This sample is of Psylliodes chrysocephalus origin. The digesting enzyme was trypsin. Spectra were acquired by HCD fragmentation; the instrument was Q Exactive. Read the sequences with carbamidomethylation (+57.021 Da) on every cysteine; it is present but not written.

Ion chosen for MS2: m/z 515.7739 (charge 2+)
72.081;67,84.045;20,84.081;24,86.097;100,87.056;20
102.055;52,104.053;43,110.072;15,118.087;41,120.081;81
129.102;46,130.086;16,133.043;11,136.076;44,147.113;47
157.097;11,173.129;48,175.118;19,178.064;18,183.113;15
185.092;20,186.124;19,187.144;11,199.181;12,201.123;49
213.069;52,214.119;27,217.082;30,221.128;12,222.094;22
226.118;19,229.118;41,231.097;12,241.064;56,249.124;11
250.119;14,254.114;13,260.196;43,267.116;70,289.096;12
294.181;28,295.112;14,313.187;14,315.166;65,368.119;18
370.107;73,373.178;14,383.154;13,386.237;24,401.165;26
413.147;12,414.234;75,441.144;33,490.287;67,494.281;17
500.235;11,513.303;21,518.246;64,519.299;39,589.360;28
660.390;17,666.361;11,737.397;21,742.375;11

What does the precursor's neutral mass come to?
1029.533 Da; that is (m/z − 1.00728) times 2.

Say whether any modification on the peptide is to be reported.
No, none to report.

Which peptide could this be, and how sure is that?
{"SLNVVPSSEV": "99%"}

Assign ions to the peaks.
86.10 -> immonium L/I | 414.23 -> b4 | 72.08 -> immonium V | 315.17 -> b3 | 518.25 -> y5 | 102.06 -> immonium E | 201.12 -> b2 | 173.13 -> a2 | 229.12 -> y2-H2O | 118.09 -> y1 | 401.17 -> int PSSE | 386.24 -> a4 | 513.30 -> b5 | 87.06 -> immonium N | 84.05 -> immonium E-H2O | 183.11 -> b2-H2O | 313.19 -> int NVV | 500.24 -> y5-H2O